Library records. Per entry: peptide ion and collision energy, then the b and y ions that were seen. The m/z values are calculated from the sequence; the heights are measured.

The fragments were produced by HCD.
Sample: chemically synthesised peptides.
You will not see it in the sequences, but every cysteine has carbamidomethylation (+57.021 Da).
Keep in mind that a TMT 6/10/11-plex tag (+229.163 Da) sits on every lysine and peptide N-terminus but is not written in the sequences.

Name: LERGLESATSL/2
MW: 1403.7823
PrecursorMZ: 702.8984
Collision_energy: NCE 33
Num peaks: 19
132.102 13 y_1
219.134 49 y_2
320.182 12 y_3
343.254 10 b_1
399.755 6 b_5++
464.277 51 b_6++
472.297 11 b_2
507.793 27 b_7++
543.311 46 b_8++
593.835 93 b_9++
637.351 100 b_10++
798.503 3 b_5
927.546 8 b_6
933.500 7 y_9
1014.578 7 b_7
1062.543 8 y_10
1085.615 15 b_8
1186.663 11 b_9
1273.695 3 b_10

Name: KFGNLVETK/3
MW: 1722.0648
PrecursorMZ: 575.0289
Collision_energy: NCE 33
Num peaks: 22
294.218 12 b_1++
367.752 9 b_2++
376.276 27 y_1
396.263 12 b_3++
453.284 73 b_4++
477.323 42 y_2
509.826 100 b_5++
559.360 91 b_6++
587.428 6 b_1
606.366 77 y_3
623.882 45 b_7++
674.405 10 b_8++
705.434 35 y_4
791.518 1 b_3
818.518 8 y_5
905.561 5 b_4
932.561 3 y_6
989.583 4 y_7
1018.645 3 b_5
1117.713 3 b_6
1136.651 4 y_8
1246.756 2 b_7

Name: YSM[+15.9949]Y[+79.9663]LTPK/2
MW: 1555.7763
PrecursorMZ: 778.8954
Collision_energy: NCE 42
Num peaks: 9
376.276 19 y_1
393.234 32 b_1
473.328 100 y_2
480.266 20 b_2
574.376 12 y_3
627.301 3 b_3
687.460 5 y_4
870.331 2 b_4
930.490 2 y_5

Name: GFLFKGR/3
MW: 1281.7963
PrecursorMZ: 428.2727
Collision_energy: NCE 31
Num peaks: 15
175.119 60 y_1
232.140 11 y_2
287.192 14 b_1
295.203 6 y_3++
368.737 13 y_4++
425.279 13 y_5++
434.260 62 b_2
498.813 16 y_6++
526.339 100 b_5++
547.344 73 b_3
554.850 86 b_6++
589.398 2 y_3
694.413 11 b_4
736.467 4 y_4
849.551 2 y_5

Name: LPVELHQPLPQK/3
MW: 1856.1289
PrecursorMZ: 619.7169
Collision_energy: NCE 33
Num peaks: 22
301.197 32 y_3++
343.254 13 b_1
357.739 2 y_4++
376.276 12 y_1
406.266 5 y_5++
459.784 43 b_6++
470.295 3 y_6++
504.334 5 y_2
523.813 100 b_7++
538.824 3 y_7++
572.340 11 b_8++
595.366 3 y_8++
601.387 96 y_3
628.882 19 b_9++
668.418 25 b_4
714.471 6 y_4
757.948 3 y_11++
781.502 42 b_5
811.524 69 y_5
918.561 13 b_6
939.582 2 y_6
1046.620 5 b_7

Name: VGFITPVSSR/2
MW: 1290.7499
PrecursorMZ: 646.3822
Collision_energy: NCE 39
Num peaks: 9
175.119 6 y_1
262.151 1 y_2
329.239 5 b_1
386.260 3 b_2
533.328 4 b_3
545.304 2 y_5
646.413 100 b_4
747.460 3 b_5
963.526 3 y_9

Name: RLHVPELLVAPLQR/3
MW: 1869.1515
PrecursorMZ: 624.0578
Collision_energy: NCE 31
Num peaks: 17
175.119 25 y_1
318.711 25 b_3++
368.245 38 b_4++
481.293 75 b_6++
513.314 50 y_4
537.835 62 b_7++
568.345 25 y_10++
584.352 62 y_5
594.377 100 b_8++
636.414 12 b_3
643.911 50 b_9++
679.430 50 b_10++
683.420 75 y_6
735.483 50 b_4
796.504 50 y_7
909.588 38 y_8
1135.683 50 y_10

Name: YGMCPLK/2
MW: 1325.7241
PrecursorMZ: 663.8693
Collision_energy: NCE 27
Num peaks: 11
373.725 2 y_4++
376.276 84 y_1
393.234 97 b_1
450.255 27 b_2
489.360 6 y_2
581.295 53 b_3
586.413 100 y_3
741.326 50 b_4
746.443 33 y_4
934.505 38 y_6
951.463 16 b_6

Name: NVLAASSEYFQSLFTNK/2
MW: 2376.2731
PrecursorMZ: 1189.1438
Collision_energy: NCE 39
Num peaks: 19
344.213 95 b_1
376.276 51 y_1
443.282 100 b_2
490.319 27 y_2
556.366 85 b_3
591.366 43 y_3
627.403 75 b_4
698.440 40 b_5
738.435 49 y_4
785.472 25 b_6
851.519 16 y_5
872.504 7 b_7
938.551 29 y_6
1001.547 31 b_8
1066.609 11 y_7
1164.610 17 b_9
1213.678 16 y_8
1311.678 10 b_10
1592.816 8 y_11

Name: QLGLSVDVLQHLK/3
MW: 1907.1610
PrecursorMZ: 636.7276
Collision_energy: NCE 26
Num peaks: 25
313.713 65 y_3++
358.229 9 b_1
376.276 100 y_1
377.742 23 y_4++
434.284 28 y_5++
471.313 5 b_2
483.819 72 y_6++
489.360 84 y_2
528.334 2 b_3
541.332 7 y_7++
626.419 97 y_3
634.382 3 y_9++
641.418 19 b_4
710.411 80 b_11++
719.435 8 y_11++
728.450 11 b_5
754.477 39 y_4
766.954 67 b_12++
775.977 16 y_12++
827.519 9 b_6
867.561 13 y_5
942.546 85 b_7
1041.614 43 b_8
1154.698 28 b_9
1282.757 34 b_10

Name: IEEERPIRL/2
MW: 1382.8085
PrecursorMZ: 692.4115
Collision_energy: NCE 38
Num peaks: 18
288.203 3 y_2
327.724 3 y_5++
343.254 21 b_1
392.245 3 y_6++
443.745 9 b_5++
456.767 6 y_7++
472.297 22 b_2
498.340 24 y_4
521.288 1 y_8++
548.814 4 b_7++
601.339 28 b_3
626.864 100 b_8++
654.441 16 y_5
730.382 22 b_4
783.484 10 y_6
886.483 7 b_5
912.526 4 y_7
1041.569 4 y_8

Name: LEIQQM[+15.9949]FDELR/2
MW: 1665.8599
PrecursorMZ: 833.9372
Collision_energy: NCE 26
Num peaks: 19
175.119 38 y_1
288.203 87 y_2
343.254 46 b_1
417.246 100 y_3
472.297 64 b_2
532.273 7 y_4
585.381 38 b_3
679.341 10 y_5
713.440 35 b_4
841.498 30 b_5
954.435 10 y_7
988.534 9 b_6
1082.494 16 y_8
1135.602 8 b_7
1195.578 18 y_9
1250.629 43 b_8
1324.620 27 y_10
1379.671 31 b_9
1492.755 11 b_10

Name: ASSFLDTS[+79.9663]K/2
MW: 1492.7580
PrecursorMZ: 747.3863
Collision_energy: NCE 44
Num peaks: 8
301.207 100 b_1
376.276 64 y_1
388.239 69 b_2
475.271 99 b_3
622.340 66 b_4
735.424 21 b_5
850.451 70 b_6
951.498 6 b_7

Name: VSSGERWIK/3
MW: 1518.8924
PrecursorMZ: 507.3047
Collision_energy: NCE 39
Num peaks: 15
329.239 22 b_1
376.276 100 y_1
416.271 42 b_2
423.238 47 b_6++
489.360 63 y_2
503.303 13 b_3
509.306 6 y_6++
516.277 9 b_7++
552.822 6 y_7++
560.324 23 b_4
572.819 10 b_8++
596.338 39 y_8++
675.439 43 y_3
689.367 29 b_5
1191.668 2 y_8